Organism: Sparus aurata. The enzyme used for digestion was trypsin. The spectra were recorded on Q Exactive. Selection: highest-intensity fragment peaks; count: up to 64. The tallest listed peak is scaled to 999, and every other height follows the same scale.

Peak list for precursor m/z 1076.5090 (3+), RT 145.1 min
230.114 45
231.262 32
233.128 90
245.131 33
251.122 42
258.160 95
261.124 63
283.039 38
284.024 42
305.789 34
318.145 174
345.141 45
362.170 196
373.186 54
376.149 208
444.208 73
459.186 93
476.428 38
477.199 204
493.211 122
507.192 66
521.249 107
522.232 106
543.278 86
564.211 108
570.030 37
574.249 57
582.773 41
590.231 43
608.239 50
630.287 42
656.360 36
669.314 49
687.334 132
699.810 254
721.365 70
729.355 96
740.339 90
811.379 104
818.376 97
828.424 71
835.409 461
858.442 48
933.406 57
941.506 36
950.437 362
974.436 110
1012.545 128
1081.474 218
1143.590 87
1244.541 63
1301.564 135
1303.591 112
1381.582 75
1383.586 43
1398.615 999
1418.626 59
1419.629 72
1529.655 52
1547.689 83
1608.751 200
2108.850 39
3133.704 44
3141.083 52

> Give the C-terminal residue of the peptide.
Residue: arginine (R).

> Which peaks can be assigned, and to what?
ion	m/z
y12	1398.615
y7	835.409
y8	950.437
y12^2	699.810
y9	1081.474
internal PYD	376.149
internal PYDT	477.199
y14	1608.751
internal PGY	318.145
y11	1301.564
internal PYDTPI	687.334
b9	1012.545
internal PGYMN[Deamidated]	564.211
y4	521.249
y7-NH3	818.376
b6	729.355
a2	258.160
internal PY-CO	233.128
b10	1143.590
y12-NH3	1381.582
internal VDTQ	444.208
b7	828.424
y6	721.365
internal MPYD	507.192
y10	1244.541
internal PY	261.124
internal PYDTP	574.249
y8-NH3	933.406
a3	373.186
internal TQ	230.114
internal DTQ	345.141
b5	630.287
b8	941.506

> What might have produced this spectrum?
WVDTQVVLAMPYDTPIPGYMN[Deamidated]NTVNTMR
ID confidence: 98%

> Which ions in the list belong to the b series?
b5, b6, b7, b8, b9 and b10.

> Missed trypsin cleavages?
No.

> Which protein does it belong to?
Alpha-1,4 glucan phosphorylase (PYGL, A0A671WE08), residues 216 to 243.

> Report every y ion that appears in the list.
y4, y6, y7, y8, y9, y10, y11, y12 and y14.